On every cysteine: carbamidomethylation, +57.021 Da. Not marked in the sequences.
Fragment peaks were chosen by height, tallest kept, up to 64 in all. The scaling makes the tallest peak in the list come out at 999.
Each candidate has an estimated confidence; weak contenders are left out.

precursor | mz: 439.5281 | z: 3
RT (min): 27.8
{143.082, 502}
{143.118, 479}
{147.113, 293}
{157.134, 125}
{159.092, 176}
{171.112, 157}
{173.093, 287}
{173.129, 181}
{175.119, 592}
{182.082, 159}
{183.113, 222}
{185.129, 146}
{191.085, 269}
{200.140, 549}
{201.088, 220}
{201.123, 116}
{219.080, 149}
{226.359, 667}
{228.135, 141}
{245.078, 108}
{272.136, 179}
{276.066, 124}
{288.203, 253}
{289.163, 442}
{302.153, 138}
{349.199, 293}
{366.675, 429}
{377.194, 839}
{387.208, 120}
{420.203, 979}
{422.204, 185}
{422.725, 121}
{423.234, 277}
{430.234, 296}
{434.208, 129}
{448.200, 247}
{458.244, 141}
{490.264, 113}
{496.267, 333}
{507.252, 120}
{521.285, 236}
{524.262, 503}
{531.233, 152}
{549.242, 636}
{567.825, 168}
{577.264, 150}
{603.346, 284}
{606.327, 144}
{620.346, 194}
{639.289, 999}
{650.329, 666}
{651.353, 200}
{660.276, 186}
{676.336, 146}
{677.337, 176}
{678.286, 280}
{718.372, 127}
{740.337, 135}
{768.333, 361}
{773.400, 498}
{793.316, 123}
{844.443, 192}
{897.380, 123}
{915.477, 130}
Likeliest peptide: RGYFDEEMNR [99%]
Calculated mass: 1315.5615 Da; Intensity explained: 40%; Bonds covered: 7 of 9; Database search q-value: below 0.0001
Explained peaks: y(1) at 175.119, y(2) at 289.163, y(3) at 420.203, y(4) at 549.242, y(5) at 678.286, y(6) at 793.316, b(3) at 377.194, b(4) at 524.262, b(5) at 639.289, b(6) at 768.333, b(7) at 897.380, y(2)-NH3 at 272.136, y(4)-H2O at 531.233, y(5)-H2O at 660.276, a(3) at 349.199, a(4) at 496.267, a(6) at 740.337

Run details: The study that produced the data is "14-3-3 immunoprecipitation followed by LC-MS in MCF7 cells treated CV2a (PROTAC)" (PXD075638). Taxonomy: Homo sapiens. Recorded for this sample: strain: MCF7; material: cells; extract: pan-14-3-3 immunoprecipitation. Proteolysis was carried out with trypsin. MS/MS on Orbitrap Exploris 480, fragmentation by HCD.